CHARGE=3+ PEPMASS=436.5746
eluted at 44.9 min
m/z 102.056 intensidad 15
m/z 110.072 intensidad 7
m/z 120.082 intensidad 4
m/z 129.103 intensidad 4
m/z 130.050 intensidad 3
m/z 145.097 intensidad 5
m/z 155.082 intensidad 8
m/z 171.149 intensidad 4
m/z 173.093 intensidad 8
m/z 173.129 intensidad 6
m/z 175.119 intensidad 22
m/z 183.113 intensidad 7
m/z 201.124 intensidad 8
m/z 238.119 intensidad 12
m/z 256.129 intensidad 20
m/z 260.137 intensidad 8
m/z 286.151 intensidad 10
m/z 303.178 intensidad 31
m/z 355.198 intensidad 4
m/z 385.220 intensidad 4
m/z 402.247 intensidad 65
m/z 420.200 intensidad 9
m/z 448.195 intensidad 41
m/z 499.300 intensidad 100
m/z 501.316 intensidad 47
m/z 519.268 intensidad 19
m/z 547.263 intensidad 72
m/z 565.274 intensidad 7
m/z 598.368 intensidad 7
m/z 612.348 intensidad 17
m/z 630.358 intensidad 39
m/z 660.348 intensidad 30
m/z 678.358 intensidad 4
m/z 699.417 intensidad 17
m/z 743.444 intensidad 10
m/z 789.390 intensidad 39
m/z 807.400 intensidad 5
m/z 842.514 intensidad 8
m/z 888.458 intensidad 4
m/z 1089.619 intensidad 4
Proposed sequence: EAQHVLEVVQR (99%)
Chemical formula: C56H94N18O18
Bonds covered: 7 of 10
Source protein: Melanophilin (MLPH, Q9BV36)
Location: 14-24
Organism: Homo sapiens
Precursor neutral mass: 1306.702 Da
Fragment annotation: 175.119 is y1 | 303.178 is y2 | 402.247 is y3 | 501.316 is y4 | 630.358 is y5 | 743.444 is y6 | 842.514 is y7 | 565.274 is b5 | 678.358 is b6 | 807.400 is b7 | 286.151 is y2-17 | 385.220 is y3-17 | 612.348 is y5-18 | 1089.619 is y9-18 | 448.195 is b4-18 | 547.263 is b5-18 | 660.348 is b6-18 | 789.390 is b7-18 | 888.458 is b8-18 | 102.056 is a1 | 173.093 is a2 | 110.072 is immonium H

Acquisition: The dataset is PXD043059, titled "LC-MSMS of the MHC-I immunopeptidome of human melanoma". The origin of the sample is Homo sapiens. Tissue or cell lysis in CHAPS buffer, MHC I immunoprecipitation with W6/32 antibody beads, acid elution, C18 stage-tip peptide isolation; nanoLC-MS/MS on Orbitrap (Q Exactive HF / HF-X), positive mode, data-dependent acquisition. The peptides were measured without protease digestion.